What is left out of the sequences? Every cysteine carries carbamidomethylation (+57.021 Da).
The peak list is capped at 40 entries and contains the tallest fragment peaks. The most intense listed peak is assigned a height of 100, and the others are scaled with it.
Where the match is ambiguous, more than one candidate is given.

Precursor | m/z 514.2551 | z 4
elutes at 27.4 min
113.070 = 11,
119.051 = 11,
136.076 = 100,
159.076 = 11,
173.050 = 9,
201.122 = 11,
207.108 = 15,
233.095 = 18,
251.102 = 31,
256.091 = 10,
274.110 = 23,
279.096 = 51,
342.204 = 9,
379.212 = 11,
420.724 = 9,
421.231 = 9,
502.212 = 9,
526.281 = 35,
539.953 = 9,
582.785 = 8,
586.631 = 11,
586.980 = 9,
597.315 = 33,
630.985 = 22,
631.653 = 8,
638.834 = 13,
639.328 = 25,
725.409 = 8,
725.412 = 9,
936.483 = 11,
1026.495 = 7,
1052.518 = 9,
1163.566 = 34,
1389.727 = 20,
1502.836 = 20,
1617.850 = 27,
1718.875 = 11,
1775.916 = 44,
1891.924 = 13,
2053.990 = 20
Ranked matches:
- YDGTDLLLHADDKAFFGR: 0.99
PTMs: none
Precursor error: +0.4 ppm
Explained intensity: 67%
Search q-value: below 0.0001
Measured neutral mass: 2052.991 Da
Order not fixed by the main ion series: A10-D11, F16-R18
Annotation:
| m/z | ion |
|---|---|
| 379.212 | y3 |
| 526.281 | y4 |
| 597.315 | y5 |
| 725.409 | y6 |
| 420.724 | y7^2+ |
| 1026.495 | y9 |
| 1163.566 | y10 |
| 638.834 | y11^2+ |
| 1389.727 | y12 |
| 1502.836 | y13 |
| 1617.850 | y14 |
| 539.953 | y14^3+ |
| 1718.875 | y15 |
| 1775.916 | y16 |
| 630.985 | y17^3+ |
| 279.096 | b2 |
| 251.102 | a2 |
| 159.076 | GT internal |
| 342.204 | DLL internal |
| 136.076 | imm Y |

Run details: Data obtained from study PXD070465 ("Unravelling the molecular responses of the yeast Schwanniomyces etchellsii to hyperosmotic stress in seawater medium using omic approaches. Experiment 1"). Experimental condition: organism: Schwanniomyces etchellsii; strain: CECT 11406; material: yeast cells. Proteins were cut into peptides with trypsin. The spectra were recorded on TripleTOF 6600+.